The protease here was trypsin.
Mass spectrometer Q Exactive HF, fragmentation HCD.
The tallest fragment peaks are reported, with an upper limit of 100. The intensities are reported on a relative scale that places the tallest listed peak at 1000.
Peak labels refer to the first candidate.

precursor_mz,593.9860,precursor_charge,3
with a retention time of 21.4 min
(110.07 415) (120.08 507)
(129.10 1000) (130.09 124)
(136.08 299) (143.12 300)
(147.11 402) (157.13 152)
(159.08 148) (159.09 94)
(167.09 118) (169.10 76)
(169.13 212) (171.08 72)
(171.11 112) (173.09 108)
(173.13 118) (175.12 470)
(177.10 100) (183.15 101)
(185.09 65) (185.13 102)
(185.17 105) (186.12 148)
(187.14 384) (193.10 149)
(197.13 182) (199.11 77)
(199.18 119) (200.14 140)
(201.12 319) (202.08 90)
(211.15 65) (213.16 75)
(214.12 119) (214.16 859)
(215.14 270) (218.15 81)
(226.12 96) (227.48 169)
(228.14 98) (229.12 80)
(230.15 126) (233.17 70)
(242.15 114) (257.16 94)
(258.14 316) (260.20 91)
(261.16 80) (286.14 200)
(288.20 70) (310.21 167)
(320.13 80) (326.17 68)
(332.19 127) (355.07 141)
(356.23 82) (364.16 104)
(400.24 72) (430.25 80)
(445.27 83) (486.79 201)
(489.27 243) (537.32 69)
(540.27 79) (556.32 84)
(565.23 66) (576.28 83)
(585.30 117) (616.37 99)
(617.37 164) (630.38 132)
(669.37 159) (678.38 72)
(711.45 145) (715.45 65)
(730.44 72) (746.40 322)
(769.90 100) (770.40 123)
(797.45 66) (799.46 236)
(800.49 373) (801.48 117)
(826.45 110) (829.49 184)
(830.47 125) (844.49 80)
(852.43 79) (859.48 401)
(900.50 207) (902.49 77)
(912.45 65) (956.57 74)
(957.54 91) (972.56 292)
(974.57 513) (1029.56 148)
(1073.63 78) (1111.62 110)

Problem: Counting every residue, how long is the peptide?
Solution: Peptide length = 17 residues.

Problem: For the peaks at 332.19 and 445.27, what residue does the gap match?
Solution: It works out to 113.08, which fits leucine or isoleucine (L/I) (residue mass 113.08).

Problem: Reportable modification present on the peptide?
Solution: Yes, this peptide has carbamidomethylation on the N-terminus.

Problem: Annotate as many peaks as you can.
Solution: y1 (147.11); y2 (218.15); y4 (332.19); y5 (445.27); y8 (730.44); y10 (974.57); y11 (1111.62); y11++ (556.32); y13++ (669.37); y15++ (769.90); y16++ (826.45); b2 (242.15); b5 (540.27); b10++ (576.28); y1-H2O (129.10); y1-NH3 (130.09); y2-H2O (200.14); y2-NH3 (201.12); y3-H2O (257.16); y3-NH3 (258.14); y10-H2O (956.57); y10-NH3 (957.54); a2 (214.16); int. PEH (364.16); imm H (110.07); imm F (120.08); y15++ M+1 (770.40)

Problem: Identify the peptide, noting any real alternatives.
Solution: [+57.0215]-ALSNPEHPFTAIIGGAK (prob. 90%)

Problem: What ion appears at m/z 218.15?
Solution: mz=218.15; ion=y2; description=the last 2 residues (AK), charge 1+

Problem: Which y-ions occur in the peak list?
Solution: y1, y2, y4, y5, y8, y10, y11, y13, y15 and y16.

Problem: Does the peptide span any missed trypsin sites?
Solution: None present.